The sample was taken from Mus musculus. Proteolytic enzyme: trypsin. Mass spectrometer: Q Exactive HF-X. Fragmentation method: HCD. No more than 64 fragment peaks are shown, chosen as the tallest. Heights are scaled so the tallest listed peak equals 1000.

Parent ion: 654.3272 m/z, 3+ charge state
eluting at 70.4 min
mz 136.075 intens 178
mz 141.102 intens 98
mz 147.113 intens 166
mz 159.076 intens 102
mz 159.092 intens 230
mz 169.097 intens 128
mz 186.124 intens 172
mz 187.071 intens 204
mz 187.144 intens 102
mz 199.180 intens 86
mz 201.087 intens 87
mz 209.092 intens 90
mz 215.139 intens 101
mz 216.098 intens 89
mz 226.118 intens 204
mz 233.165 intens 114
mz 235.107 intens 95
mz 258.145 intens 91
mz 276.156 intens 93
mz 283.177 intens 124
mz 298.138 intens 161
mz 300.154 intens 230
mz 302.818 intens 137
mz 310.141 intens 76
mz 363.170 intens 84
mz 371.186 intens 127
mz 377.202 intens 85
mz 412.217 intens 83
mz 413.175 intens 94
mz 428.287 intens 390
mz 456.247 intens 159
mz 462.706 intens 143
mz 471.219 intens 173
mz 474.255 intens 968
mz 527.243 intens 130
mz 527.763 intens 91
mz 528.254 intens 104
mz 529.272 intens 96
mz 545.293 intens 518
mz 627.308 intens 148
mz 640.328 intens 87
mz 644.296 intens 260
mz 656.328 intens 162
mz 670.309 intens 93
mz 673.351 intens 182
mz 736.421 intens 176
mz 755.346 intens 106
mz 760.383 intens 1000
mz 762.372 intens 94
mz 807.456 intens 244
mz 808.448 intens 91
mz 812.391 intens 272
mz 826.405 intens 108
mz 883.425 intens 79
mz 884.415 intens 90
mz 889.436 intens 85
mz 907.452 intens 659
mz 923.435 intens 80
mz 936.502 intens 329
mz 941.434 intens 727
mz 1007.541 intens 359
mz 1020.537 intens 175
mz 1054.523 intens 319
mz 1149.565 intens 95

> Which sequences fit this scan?
WDKVDPAELFSQAPTEK (confidence 99%)

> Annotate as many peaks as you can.
int PA-CO (141.102), y1+ (147.113), immonium W (159.092), int PA (169.097), int AE (201.087), int SQ (216.098), int FS (235.107), y2-H2O+ (258.145), y2+ (276.156), int PAE (298.138), b6++ (371.186), y3+ (377.202), y4-H2O+ (456.247), b8-NH3++ (462.706), b8++ (471.219), y4+ (474.255), b9++ (527.763), b4+ (529.272), y5+ (545.293), b5+ (644.296), y6-NH3+ (656.328), y6+ (673.351), y7+ (760.383), b7+ (812.391), y8-H2O+ (889.436), y8+ (907.452), b8-H2O+ (923.435), b8+ (941.434), y9+ (1020.537), b9+ (1054.523), y10+ (1149.565)

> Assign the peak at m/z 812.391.
The ion observed at m/z 812.391 is b7+. It represents the first 7 residues (WDKVDPA), charge 1+.